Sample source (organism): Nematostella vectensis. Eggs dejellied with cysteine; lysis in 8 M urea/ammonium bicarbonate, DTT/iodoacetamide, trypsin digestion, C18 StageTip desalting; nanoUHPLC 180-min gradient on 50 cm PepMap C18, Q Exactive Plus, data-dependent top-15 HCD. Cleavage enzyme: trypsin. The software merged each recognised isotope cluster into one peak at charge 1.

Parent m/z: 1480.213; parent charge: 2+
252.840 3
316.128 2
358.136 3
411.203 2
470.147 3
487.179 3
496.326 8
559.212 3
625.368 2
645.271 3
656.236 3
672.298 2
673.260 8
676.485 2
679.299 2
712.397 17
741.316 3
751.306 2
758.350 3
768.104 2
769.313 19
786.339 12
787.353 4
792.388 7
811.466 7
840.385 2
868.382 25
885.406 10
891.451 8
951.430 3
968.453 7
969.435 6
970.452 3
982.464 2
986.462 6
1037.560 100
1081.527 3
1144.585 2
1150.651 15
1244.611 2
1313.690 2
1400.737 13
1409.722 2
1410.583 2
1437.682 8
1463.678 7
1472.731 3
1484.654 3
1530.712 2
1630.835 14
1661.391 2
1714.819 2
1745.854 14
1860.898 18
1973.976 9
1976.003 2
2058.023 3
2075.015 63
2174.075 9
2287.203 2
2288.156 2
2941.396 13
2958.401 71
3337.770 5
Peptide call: NAGDEWLVTIDDTESYIPEVSEHLVK
Est. probability: 99%
Mods: none; Molecular formula: C131H199N31O47; Explained intensity: 69%; Bond coverage: 17 of 25; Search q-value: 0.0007; Measured neutral mass: 2958.411 Da
Ion assignments:
y4 496.326
y5 625.368
y6 712.397
y7 811.466
y9 1037.560
y10 1150.651
y11 1313.690
y12 1400.737
y14 1630.835
y15 1745.854
y16 1860.898
y17 1973.976
y18 2075.015
y19 2174.075
y20 2287.203
b4 358.136
b5 487.179
b6 673.260
b7 786.339
b8 885.406
b9 986.462
y18-17 2058.023
b5-17 470.147
b6-17 656.236
b7-17 769.313
b8-17 868.382
b9-18 968.453
b9-17 969.435
b10-18 1081.527
a7 758.350
internal EW 316.128